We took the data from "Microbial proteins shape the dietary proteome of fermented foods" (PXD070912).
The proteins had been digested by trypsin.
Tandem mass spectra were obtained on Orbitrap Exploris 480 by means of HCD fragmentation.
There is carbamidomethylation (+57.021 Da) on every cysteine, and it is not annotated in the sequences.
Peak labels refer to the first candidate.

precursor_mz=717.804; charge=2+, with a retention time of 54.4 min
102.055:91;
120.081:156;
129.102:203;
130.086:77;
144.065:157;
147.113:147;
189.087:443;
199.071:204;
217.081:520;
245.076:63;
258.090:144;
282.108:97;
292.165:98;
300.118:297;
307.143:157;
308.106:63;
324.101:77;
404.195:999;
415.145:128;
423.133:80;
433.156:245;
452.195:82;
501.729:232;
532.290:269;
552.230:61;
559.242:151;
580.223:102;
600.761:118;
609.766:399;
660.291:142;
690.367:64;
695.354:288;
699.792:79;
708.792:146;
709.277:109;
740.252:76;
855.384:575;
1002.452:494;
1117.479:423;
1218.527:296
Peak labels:
147.113 y1 +K
307.143 y2 +C
404.195 y3 +P
532.290 y4 +K
695.354 y5 +Y
855.384 y6 +C
1002.452 y7 +F
501.729 y7²⁺
1117.479 y8 +D
559.242 y8²⁺
1218.527 y9 +T
609.766 y9²⁺
660.291 y10²⁺ +T
217.081 b2 +DT
433.156 b4 +TD
580.223 b5 +F
740.252 b6 +C
129.102 y1-H2O
130.086 y1-NH3
600.761 y9-H2O²⁺
199.071 b2-H2O
300.118 b3-H2O
415.145 b4-H2O
189.087 a2
552.230 a5
708.792 parent-H2O²⁺
258.090 internal PC
292.165 internal YK
308.106 internal FC
324.101 internal CY
423.133 internal DFC
452.195 internal CYK
120.081 Imm-F
First choice: DTTDFCYKPCK - 99%
Elemental formula: C61H91N15O21S2 | Monoisotopic mass: 1433.5955 Da | Matched intensity: 92% | Bonds covered: 10 of 10 | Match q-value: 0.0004 | Precursor neutral mass: 1433.593 Da | Peptide ends: one end was not made by the enzyme | Order taken from the database: none